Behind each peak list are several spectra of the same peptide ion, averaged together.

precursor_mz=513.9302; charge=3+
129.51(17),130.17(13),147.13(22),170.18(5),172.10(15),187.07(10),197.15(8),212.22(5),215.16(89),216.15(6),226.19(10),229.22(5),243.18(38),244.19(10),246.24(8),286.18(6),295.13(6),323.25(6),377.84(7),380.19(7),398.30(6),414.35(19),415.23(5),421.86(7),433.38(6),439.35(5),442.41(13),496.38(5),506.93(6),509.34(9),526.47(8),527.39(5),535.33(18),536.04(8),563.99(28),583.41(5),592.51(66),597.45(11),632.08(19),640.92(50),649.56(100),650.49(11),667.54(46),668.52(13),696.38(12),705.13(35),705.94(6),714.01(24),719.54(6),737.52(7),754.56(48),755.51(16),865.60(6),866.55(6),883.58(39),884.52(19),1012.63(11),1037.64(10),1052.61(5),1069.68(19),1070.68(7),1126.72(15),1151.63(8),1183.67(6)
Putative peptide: LENGGGEESPRPAVK
Match probability: 99%
PTMs: none
Molecular formula: C64H106N20O24
Annotation: 130.17 y1-NH3 | 147.13 y1 | 215.16 a2 | 226.19 b2-NH3 | 229.22 y2-NH3 | 243.18 b2 | 246.24 y2 | 377.84 y7 2+ | 414.35 y4 | 415.23 y4 isotope | 442.41 y8 2+ | 506.93 y9 2+ | 526.47 y10-H2O 2+ | 535.33 y10 2+ | 563.99 b11 2+ or y11 2+ | 583.41 y12-H2O 2+ | 592.51 y12 2+ | 649.56 y13 2+ | 667.54 y6 | 668.52 y6 isotope | 705.13 y14-H2O 2+ | 714.01 y14 2+ | 737.52 y7-NH3 | 754.56 y7 | 755.51 y7 isotope | 865.60 y8-H2O | 866.55 y8-NH3 | 883.58 y8 | 884.52 y8 isotope | 1012.63 y9 | 1052.61 y10-NH3 | 1069.68 y10 | 1070.68 y10 isotope | 1126.72 y11 | 1183.67 y12

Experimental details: The sample was obtained from Zea mays. The spectra were recorded with HCD fragmentation. Fragment m/z values are accurate only to about 0.5.